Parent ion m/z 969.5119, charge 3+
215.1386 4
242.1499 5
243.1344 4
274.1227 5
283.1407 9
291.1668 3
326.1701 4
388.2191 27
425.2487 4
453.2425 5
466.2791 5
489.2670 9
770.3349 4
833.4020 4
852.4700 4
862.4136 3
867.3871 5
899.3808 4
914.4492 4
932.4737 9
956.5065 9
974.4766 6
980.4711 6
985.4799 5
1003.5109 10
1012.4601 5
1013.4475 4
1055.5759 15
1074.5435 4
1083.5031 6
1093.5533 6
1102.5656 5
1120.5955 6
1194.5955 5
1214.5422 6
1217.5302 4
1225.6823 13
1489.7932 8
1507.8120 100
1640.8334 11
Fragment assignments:
- 291.1668: y3
- 388.2191: y4
- 489.2670: y5
- 956.5065: y10
- 1055.5759: y11
- 1225.6823: y13
- 1507.8120: y16
- 852.4700: y18++
- 243.1344: b2
- 932.4737: b9
- 1003.5109: b10
- 1074.5435: b11
- 1489.7932: y16-H2O
- 215.1386: a2
- 283.1407: int(PGQ)
- 326.1701: int(EPV)
Best hit: ELVYAVDAAAAEPVPGQGLVN(-nh3)GSLLTPSGK
Confidence: less likely, 35%
Not ruled out: none in contention
Precursor neutral mass: 2905.514 Da

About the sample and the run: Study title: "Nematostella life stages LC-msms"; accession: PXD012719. Species of origin: Nematostella vectensis. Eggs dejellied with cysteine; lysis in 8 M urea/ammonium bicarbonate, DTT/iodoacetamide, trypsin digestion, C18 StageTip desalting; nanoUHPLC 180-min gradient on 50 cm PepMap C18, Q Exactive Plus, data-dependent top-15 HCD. The digesting enzyme was trypsin. Peaks come from MaxQuant's processed lists, in which most multiply charged fragments are given as 1+.